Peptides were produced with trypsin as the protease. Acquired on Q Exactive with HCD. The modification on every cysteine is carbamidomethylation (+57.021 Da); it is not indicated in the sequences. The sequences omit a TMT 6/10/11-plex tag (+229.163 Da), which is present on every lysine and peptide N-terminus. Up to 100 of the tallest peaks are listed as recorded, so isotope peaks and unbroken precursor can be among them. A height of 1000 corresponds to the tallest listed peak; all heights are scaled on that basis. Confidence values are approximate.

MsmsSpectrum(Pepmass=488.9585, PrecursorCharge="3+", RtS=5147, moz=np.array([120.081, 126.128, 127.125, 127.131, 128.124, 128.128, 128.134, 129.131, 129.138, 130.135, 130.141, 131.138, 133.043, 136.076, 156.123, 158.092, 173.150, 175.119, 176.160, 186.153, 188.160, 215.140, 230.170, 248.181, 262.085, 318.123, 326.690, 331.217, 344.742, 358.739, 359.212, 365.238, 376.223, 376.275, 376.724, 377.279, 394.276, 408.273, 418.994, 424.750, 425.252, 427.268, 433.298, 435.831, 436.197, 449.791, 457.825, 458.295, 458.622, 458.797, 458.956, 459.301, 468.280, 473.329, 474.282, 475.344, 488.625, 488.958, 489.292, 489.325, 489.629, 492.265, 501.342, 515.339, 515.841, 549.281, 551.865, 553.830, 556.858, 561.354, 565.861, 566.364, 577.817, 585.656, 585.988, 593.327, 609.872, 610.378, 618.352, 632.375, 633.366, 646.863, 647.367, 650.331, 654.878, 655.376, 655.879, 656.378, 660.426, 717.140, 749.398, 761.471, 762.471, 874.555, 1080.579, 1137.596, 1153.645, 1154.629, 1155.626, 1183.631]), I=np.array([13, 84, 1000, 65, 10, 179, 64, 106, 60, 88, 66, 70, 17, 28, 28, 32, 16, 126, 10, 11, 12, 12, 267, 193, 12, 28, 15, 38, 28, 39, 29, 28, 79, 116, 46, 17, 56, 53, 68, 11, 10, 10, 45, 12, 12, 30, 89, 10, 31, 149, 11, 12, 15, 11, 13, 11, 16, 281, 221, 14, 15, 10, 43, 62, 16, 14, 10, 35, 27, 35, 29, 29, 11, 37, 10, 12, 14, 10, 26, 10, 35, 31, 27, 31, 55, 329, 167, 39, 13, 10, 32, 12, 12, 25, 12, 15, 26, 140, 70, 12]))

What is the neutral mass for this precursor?
Applying (m/z − 1.00728) × 3 yields 1463.854 Da.

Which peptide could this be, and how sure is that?
1. EKVTITCR (99%)

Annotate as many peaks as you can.
mz,ion
126.128,reporter ion
127.125,reporter ion
127.131,reporter ion
128.124,reporter ion
128.128,reporter ion
128.134,reporter ion
129.131,reporter ion
129.138,reporter ion
130.135,reporter ion
130.141,reporter ion
131.138,reporter ion
133.043,immonium C(cam)
158.092,y1-NH3
175.119,y1
230.170,cleaved tag
318.123,y2-NH3
331.217,a1
358.739,b2++
359.212,b1
408.273,b3++
436.197,y3
449.791,b4-H2O++
458.797,b4++
459.301,b4++ M+1
488.958,p+++
489.292,p+++ M+1
489.629,p+++ M+2
515.339,b5++
515.841,b5++ M+1
549.281,y4
553.830,y7++
556.858,b6-H2O++
565.861,b6++
566.364,b6++ M+1
650.331,y5
749.398,y6

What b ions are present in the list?
b1, b2, b3, b4, b5 and b6.